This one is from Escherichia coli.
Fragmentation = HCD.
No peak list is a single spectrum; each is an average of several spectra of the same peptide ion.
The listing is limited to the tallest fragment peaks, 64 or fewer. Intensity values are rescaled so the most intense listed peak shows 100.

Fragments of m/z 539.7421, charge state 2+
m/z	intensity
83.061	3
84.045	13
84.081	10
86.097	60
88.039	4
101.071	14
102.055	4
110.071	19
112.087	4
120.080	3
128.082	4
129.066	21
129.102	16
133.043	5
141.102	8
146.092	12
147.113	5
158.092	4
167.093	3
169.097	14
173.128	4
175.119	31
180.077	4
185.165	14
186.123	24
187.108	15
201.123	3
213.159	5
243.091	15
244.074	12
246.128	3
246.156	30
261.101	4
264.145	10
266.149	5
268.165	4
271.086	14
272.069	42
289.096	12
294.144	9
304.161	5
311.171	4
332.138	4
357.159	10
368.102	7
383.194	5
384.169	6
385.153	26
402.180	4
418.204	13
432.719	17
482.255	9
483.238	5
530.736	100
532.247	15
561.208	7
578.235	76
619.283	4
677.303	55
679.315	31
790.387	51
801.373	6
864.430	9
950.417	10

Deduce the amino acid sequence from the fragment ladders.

The precursor sits at m/z 539.7421 with charge 2+, so the neutral mass is 1077.470 Da.

y ions: C-terminus first, starting mass water plus a proton (19.018):
y1 175.119: +156.101 = R
y2 304.161: +129.042 = E
y3 418.204: +114.043 = N
y 578.235: +160.031 = tentatively C + G, order unknown
y 677.303: +99.068 = V
y 790.387: +113.084 = L/I
y 950.417: +160.030 = tentatively C + G, order unknown
How far from the last y ion to MH+? 128.06 = Q

Here is the b series, read from the N-terminus and starting from a proton (1.007):
b 289.096: +288.089 = a gap, left open
b 402.180: +113.084 = L/I

Sequence with mass gaps: Q<gap 160.030>LV<gap 160.031>NER. Leu and Ile weigh the same, so both are written L.

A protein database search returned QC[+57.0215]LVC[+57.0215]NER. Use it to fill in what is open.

C[+57.0215] accounts for the 160.030 gap (calc. 160.031).
C[+57.0215] accounts for the 160.031 gap (calc. 160.031).
Calculated mass 1077.470 Da; observed 1077.470 Da.

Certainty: 99%
Annotated peaks:
84.045 imm(E-H2O)
86.097 imm(L/I)
101.071 a1
102.055 imm(E)
112.087 imm(R-NH3)
133.043 imm(C(cam))
158.092 y1-NH3
175.119 y1
185.165 int LV-CO
213.159 int LV
261.101 a2
271.086 b2-H2O
272.069 b2-NH3
289.096 b2
304.161 y2
384.169 b3-H2O
385.153 b3-NH3
402.180 b3
418.204 y3
483.238 b4-H2O
530.736 precursor-H2O++
561.208 y4-NH3
578.235 y4
677.303 y5
790.387 y6
950.417 y7